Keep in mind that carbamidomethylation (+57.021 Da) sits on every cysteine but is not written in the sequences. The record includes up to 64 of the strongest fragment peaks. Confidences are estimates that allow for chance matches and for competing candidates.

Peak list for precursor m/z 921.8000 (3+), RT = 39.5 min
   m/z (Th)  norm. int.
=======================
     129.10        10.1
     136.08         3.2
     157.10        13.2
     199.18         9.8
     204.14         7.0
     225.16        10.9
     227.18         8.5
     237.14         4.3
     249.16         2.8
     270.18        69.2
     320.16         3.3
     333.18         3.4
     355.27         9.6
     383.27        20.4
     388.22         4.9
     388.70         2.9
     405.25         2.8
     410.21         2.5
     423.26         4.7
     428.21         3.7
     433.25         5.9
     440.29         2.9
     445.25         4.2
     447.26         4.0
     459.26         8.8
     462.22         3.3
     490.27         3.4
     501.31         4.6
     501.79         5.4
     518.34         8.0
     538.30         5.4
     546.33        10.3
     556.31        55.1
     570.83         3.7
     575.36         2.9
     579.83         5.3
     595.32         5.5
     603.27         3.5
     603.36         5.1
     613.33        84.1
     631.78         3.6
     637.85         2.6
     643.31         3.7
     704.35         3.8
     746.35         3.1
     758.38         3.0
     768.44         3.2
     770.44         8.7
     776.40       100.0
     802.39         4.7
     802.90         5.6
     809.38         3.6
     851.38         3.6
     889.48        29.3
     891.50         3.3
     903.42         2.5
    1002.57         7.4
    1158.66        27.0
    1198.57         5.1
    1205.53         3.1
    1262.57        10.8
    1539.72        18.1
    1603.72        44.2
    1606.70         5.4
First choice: [Carbamyl]-PEYYEEMGIKPPKGVILYGPPGTGK
Probability: 0.85
Competing matches: PEYYEEMGIKPPK[Carbamyl]GVILYGPPGTGK, probability 0.05
The doubt is over which residue is modified.
PTMs: carbamylation on the N-terminus; Elemental formula: C128H195N29O37S; Precursor error: -7.5 ppm; Matched intensity: 67%; Observed mass: 2762.378 Da
Fragment annotation, taking the likeliest candidate:
- 129.10: y1-H2O
- 136.08: Y immonium
- 157.10: internal-GV
- 199.18: internal-IL-CO
- 204.14: y2
- 227.18: internal-IL
- 270.18: internal-GVI
- 383.27: internal-GVIL
- 388.70: y8 2+
- 410.21: internal-PPGTG
- 445.25: y9 2+
- 447.26: internal-ILYG
- 459.26: y5
- 501.79: y10 2+
- 538.30: y6-H2O
- 556.31: y6
- 570.83: y12-H2O 2+
- 579.83: y12 2+
- 595.32: y7-H2O
- 613.33: y7
- 758.38: y8-H2O
- 776.40: y8
- 889.48: y9
- 1002.57: y10
- 1158.66: y12

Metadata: The biological material was derived from Homo sapiens. Fragmentation by HCD.